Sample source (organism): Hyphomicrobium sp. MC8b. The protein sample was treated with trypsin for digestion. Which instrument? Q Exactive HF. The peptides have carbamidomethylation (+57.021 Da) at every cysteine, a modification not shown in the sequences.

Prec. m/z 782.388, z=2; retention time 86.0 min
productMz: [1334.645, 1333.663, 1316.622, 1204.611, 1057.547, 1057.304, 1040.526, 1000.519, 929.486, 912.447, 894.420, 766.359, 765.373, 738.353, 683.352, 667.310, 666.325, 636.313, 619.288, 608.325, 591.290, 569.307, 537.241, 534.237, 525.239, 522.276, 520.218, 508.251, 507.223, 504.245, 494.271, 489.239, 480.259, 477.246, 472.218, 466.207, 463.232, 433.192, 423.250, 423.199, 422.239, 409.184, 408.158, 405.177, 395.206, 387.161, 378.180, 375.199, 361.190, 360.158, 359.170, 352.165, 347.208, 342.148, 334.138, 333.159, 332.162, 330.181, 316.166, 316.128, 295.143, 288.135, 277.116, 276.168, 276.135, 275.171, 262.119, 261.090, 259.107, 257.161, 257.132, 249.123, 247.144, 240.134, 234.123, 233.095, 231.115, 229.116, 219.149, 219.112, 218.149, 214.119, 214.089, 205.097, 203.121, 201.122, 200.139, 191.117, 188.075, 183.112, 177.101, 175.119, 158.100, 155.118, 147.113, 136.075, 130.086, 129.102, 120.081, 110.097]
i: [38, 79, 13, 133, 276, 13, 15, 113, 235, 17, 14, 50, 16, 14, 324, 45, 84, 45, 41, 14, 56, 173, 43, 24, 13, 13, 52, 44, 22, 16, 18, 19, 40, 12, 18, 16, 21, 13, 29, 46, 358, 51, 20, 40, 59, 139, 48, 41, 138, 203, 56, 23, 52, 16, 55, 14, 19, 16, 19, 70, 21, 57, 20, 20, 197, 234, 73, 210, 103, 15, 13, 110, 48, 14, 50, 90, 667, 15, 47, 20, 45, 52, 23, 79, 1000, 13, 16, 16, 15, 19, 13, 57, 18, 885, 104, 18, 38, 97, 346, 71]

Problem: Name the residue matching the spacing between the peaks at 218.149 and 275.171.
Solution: The spacing of 57.022 matches glycine (G), whose residue mass is 57.021.

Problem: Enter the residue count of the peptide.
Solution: Number of residues: 14.

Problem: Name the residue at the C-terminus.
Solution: That is lysine (K).

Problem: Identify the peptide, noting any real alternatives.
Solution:
1) VMEFGAFVNFFGAK - confident

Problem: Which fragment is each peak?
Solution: [(147.113, "y1"), (218.149, "y2"), (275.171, "y3"), (422.239, "y4"), (569.307, "y5"), (683.352, "y6"), (929.486, "y8"), (1000.519, "y9"), (1057.547, "y10"), (1204.611, "y11"), (1333.663, "y12"), (231.115, "b2"), (360.158, "b3"), (507.223, "b4"), (129.102, "y1-H2O"), (130.086, "y1-NH3"), (200.139, "y2-H2O"), (201.122, "y2-NH3"), (257.161, "y3-H2O"), (666.325, "y6-NH3"), (1040.526, "y10-NH3"), (1316.622, "y12-NH3"), (342.148, "b3-H2O"), (203.121, "a2"), (332.162, "a3"), (177.101, "internal FG-CO"), (191.117, "internal AF-CO"), (205.097, "internal FG"), (214.119, "internal VN"), (219.112, "internal AF"), (219.149, "internal FV-CO"), (233.095, "internal ME-CO"), (234.123, "internal NF-CO"), (247.144, "internal FV"), (249.123, "internal EF-CO"), (259.107, "internal EF-H2O"), (261.090, "internal ME"), (262.119, "internal NF"), (276.135, "internal FGA"), (277.116, "internal EF"), (295.143, "internal FF"), (316.128, "internal EFG-H2O"), (334.138, "internal EFG"), (352.165, "internal FFG"), (375.199, "internal GAFV"), (405.177, "internal EFGA"), (408.158, "internal MEF"), (409.184, "internal NFF"), (423.199, "internal FGAF"), (466.207, "internal NFFG"), (508.251, "internal FVNF"), (120.081, "Imm-F")]

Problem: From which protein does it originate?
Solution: Polyribonucleotide nucleotidyltransferase (pnp, N0BAF9, Hyphomicrobium denitrificans), residues 660 to 673.